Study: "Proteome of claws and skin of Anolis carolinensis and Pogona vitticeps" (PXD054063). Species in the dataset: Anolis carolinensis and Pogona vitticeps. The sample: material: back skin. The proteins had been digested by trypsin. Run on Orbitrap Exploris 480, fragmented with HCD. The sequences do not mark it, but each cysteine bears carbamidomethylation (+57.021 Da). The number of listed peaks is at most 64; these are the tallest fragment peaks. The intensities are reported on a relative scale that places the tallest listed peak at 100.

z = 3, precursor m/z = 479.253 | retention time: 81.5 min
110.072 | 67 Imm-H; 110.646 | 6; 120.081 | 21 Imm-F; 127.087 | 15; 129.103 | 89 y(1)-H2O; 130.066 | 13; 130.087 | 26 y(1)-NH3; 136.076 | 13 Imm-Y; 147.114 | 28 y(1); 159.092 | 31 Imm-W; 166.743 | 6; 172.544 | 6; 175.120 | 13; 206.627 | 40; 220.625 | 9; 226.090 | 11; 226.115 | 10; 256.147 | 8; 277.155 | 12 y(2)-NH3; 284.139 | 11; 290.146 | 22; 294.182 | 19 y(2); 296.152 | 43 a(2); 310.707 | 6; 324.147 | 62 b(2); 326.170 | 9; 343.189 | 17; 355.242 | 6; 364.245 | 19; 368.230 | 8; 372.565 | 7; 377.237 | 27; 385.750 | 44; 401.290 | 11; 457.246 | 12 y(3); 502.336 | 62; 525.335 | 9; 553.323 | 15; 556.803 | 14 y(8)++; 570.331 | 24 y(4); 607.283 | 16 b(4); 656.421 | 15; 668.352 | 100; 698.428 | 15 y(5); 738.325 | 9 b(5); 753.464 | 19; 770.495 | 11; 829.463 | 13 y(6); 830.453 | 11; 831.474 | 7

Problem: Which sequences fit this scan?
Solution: HWPWMKLYFK
How sure: 99%

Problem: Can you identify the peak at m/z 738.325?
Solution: Assignment for m/z 738.325: b(5), i.e. the first 5 residues (HWPWM), charge 1+.

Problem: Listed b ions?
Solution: b2, b4 and b5.